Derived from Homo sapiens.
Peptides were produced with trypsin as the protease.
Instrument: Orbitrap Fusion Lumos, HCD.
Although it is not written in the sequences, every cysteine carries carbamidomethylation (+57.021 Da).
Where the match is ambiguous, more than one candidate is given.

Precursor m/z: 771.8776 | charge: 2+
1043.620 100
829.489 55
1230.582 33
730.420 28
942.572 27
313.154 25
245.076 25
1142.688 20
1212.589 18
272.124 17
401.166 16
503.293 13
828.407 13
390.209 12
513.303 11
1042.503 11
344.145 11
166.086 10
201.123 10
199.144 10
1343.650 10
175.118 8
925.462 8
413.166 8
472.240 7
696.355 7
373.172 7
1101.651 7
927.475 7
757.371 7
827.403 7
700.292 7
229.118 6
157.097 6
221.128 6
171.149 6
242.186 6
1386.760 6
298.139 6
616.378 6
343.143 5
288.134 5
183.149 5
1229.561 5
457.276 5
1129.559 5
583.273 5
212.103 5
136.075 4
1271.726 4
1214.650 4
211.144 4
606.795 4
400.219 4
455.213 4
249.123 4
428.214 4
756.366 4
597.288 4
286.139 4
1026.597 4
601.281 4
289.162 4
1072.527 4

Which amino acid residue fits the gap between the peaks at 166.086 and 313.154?
It works out to 147.068, which fits phenylalanine (F) (residue mass 147.068).

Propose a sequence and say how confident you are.
IKVGDPAEDFGTFF 99%

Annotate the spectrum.
- y2, 313.154
- b12-18, 1212.589
- b5, 513.303
- y1, 166.086
- b9, 925.462
- b2, 242.186
- b11, 1129.559
- b12-18^2+, 606.795
- b10, 1072.527

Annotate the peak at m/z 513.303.
That's b5 at m/z 513.303, in other words the first 5 residues (IKVGD), charge 1+.

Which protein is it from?
Delta-1-pyrroline-5-carboxylate dehydrogenase, mitochondrial (ALDH4A1, P30038), residues 375 to 388.